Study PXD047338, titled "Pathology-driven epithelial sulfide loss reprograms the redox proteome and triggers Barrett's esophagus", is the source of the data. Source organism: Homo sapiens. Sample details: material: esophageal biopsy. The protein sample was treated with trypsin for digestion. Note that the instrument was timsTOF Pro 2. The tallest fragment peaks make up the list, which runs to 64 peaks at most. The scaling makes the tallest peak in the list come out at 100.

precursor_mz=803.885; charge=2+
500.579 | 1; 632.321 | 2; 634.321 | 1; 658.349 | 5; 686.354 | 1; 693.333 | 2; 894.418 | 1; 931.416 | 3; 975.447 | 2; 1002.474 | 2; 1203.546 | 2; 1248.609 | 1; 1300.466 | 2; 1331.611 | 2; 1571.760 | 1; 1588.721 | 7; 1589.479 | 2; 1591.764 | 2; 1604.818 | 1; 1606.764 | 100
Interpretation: STEALRW[+15.9949]DLDQEK 40%
Fragment assignments:
1606.764	prec
658.349	b6
931.416	y7-H2O
1203.546	b10
1331.611	b11
975.447	b8
632.321	y5